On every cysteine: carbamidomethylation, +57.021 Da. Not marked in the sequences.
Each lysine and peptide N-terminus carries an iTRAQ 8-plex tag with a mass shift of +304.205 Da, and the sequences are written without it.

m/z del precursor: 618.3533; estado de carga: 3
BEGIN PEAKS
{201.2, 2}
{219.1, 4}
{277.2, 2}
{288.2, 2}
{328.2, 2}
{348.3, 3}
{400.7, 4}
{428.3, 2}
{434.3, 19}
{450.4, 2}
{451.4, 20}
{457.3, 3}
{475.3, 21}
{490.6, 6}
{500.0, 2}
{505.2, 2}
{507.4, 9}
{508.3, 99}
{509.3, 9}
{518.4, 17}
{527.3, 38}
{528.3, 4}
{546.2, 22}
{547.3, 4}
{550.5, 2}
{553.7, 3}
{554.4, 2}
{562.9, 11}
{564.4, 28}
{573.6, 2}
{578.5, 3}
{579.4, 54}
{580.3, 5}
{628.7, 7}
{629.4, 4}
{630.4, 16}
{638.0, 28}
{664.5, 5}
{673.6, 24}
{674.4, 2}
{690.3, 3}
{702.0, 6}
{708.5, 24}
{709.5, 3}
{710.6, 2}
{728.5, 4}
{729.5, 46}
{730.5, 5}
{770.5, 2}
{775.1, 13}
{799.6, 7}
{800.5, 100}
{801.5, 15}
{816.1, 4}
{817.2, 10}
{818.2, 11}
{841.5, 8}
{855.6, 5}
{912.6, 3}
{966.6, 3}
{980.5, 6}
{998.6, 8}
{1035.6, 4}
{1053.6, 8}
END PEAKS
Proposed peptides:
#1 EPVVAPTFEAGK, fairly high
Elemental formula: C71[13C]14H137N19[15N]2O24; Monoisotopic mass: 1852.0556 Da; Precursor error: -9.4 ppm; Intensity explained: 74%; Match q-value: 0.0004; Protein match: Protein BEX1 (Bex1, Q3MKQ2); Residues: 34-45; Observed mass: 1852.038 Da
What each peak is:
BEGIN PEAKS
{201.2, 2} [?]
{219.1, 4} [?]
{277.2, 2} [?]
{288.2, 2} [?]
{328.2, 2} [?]
{348.3, 3} [?]
{400.7, 4} [?]
{428.3, 2} [y5++]
{434.3, 19} [b1]
{450.4, 2} [?]
{451.4, 20} [y1]
{457.3, 3} [?]
{475.3, 21} [?]
{490.6, 6} [?]
{500.0, 2} [b7++]
{505.2, 2} [?]
{507.4, 9} [?]
{508.3, 99} [y2]
{509.3, 9} [y2 isotope]
{518.4, 17} [y7-H2O++]
{527.3, 38} [y7++]
{528.3, 4} [?]
{546.2, 22} [?]
{547.3, 4} [?]
{550.5, 2} [?]
{553.7, 3} [?]
{554.4, 2} [?]
{562.9, 11} [y8++]
{564.4, 28} [b8-H2O++]
{573.6, 2} [?]
{578.5, 3} [?]
{579.4, 54} [y3]
{580.3, 5} [y3 isotope]
{628.7, 7} [?]
{629.4, 4} [?]
{630.4, 16} [b3]
{638.0, 28} [b9++]
{664.5, 5} [?]
{673.6, 24} [b10++]
{674.4, 2} [?]
{690.3, 3} [?]
{702.0, 6} [?]
{708.5, 24} [y4]
{709.5, 3} [y4 isotope]
{710.6, 2} [?]
{728.5, 4} [?]
{729.5, 46} [b4]
{730.5, 5} [b4 isotope]
{770.5, 2} [?]
{775.1, 13} [?]
{799.6, 7} [?]
{800.5, 100} [b5]
{801.5, 15} [b5 isotope]
{816.1, 4} [?]
{817.2, 10} [?]
{818.2, 11} [?]
{841.5, 8} [?]
{855.6, 5} [y5]
{912.6, 3} [?]
{966.6, 3} [?]
{980.5, 6} [?]
{998.6, 8} [b7]
{1035.6, 4} [y7-H2O]
{1053.6, 8} [y7]
END PEAKS

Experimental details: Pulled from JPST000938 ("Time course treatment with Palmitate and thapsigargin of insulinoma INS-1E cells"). The biological material was derived from Rattus rattus. The sample: material: INS-1E insulinoma cells; strain: INS-1E. Peptides were generated by digestion with trypsin. The spectra come from LTQ Orbitrap Velos, and fragmentation was by CID. Fragment tolerance: 0.5 m/z.